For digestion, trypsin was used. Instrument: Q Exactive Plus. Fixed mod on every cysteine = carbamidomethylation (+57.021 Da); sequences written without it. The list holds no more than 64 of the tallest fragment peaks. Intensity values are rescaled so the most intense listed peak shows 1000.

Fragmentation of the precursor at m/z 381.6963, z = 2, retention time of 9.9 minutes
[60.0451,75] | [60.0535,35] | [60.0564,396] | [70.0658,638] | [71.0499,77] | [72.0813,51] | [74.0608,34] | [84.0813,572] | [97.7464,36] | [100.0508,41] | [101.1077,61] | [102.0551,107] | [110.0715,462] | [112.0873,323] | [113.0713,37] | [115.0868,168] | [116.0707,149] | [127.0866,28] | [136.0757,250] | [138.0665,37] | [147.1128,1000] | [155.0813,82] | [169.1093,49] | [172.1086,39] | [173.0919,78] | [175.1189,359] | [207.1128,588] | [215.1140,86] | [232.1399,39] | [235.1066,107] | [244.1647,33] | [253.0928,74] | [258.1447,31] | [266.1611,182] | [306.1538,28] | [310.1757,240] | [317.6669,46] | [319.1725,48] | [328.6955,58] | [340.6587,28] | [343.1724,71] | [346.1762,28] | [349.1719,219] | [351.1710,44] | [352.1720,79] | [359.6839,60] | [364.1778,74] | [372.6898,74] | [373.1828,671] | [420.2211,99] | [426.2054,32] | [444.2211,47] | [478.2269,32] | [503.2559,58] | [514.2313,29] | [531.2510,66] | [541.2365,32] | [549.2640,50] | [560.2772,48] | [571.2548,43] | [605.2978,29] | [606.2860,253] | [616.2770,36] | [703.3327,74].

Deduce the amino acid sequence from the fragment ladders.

The neutral mass calculated from the precursor m/z 381.6963 and charge 2+ is 761.378 Da.

y ladder (C-terminus first), start = water + proton (19.018):
y1 175.1189: +156.1011 = R
y2 232.1399: +57.0210 = G
y3 319.1725: +87.0326 = S
y4 420.2211: +101.0486 = T
y5 549.2640: +129.0429 = E
y6 606.2860: +57.0220 = G
Spacing between the final y ion and MH+: 156.10 = R

b series, reading in from the N-terminus, initial value a proton (1.007):
b 343.1724: +342.1651 = a gap (could be R + W, in either order)
b 444.2211: +101.0487 = T
b 531.2510: +87.0299 = S
From the last b ion to the whole peptide (MH+ - H2O): 213.12 = a gap (could be G + R, or N + V, in either order)

matched_peptide = RGETSGR; calculated_mass = 761.378 Da.

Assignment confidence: very high
Marked peaks:
  60.05 imm S
  74.06 imm T
  102.06 imm E
  112.09 imm R-NH3
  175.12 y1
  215.11 y2-NH3
  232.14 y2
  319.17 y3
  343.17 b3
  372.69 precursor-H2O 2+
  373.18 precursor-NH3 2+
  420.22 y4
  426.21 b4-H2O
  444.22 b4
  503.26 a5
  514.23 b5-NH3
  531.25 b5
  549.26 y5
  571.25 b6-NH3
  606.29 y6